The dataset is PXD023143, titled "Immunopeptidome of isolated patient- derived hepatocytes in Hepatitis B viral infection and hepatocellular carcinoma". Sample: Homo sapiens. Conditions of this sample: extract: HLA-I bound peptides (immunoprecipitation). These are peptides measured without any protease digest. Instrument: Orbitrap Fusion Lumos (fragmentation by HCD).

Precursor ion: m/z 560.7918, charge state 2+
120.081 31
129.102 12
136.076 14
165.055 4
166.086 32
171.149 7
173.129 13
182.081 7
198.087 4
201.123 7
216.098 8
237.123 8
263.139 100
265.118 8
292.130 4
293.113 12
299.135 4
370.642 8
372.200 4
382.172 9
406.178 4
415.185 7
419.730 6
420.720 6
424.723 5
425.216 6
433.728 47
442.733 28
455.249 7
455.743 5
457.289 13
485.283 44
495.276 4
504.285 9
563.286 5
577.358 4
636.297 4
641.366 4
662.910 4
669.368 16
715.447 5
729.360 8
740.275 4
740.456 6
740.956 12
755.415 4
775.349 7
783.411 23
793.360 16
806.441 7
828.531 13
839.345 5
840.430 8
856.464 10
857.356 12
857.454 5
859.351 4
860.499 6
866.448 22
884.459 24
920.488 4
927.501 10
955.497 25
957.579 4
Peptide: RTNLPSNTAF (0.99)
Molecular formula: C48H77N15O16 | Calculated monoisotopic mass: 1119.5673 Da | Mass error: +1.6 ppm | Intensity explained: 47% | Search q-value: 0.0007 | From protein: Aldehyde oxidase (AOX1, Q06278) | Observed mass: 1119.569 Da | Order taken from the database: R1-N3, P5-S6
Fragment annotation:
433.728	b8-H2O^2
485.283	b4
166.086	y1
120.081	immonium F
442.733	b8^2
955.497	b9
884.459	b8
783.411	b7
866.448	b8-H2O
669.368	b6
457.289	a4
856.464	a8
927.501	a9
216.098	TN internal
237.123	y2
755.415	a7
372.200	b3
198.087	TN-H2O internal
299.135	PSN internal
636.297	y6